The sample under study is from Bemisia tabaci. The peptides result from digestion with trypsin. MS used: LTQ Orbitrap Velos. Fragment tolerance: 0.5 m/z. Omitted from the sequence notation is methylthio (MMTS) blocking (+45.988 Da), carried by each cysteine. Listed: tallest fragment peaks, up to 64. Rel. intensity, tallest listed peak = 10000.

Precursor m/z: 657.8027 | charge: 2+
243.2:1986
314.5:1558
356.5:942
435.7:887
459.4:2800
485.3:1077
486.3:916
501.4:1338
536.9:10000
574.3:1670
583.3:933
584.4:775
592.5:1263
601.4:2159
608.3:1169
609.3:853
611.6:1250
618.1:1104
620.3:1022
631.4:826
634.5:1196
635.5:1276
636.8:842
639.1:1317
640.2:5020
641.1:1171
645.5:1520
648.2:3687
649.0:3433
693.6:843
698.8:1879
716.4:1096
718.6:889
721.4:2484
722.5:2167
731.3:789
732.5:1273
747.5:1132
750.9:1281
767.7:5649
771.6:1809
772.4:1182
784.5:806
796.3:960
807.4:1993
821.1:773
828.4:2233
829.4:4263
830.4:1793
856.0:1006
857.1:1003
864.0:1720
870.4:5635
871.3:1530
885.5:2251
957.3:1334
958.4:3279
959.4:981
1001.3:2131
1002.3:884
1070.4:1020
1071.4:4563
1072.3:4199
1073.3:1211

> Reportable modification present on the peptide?
No, none to report.

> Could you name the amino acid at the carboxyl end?
R, that is, arginine.

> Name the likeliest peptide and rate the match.
LEAMCFDGVKR, probability 0.99

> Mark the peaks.
243.2 b2, 435.7 y7(2+), 459.4 y4, 501.4 y8(2+), 536.9 y9(2+), 574.3 y5, 601.4 y10(2+), 721.4 y6, 870.4 y7, 871.3 y7 13C, 1001.3 y8, 1002.3 y8 13C

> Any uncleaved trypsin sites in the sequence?
The count is 1, after K10.

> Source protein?
Eukaryotic translation initiation factor 4C (BEMITA_LOCUS639, A0A9P0A0V5), residues 47 to 57.

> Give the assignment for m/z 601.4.
The signal at m/z 601.4 is annotated y10(2+): the last 10 residues (EAMCFDGVKR), charge 2+.

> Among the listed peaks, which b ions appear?
b2.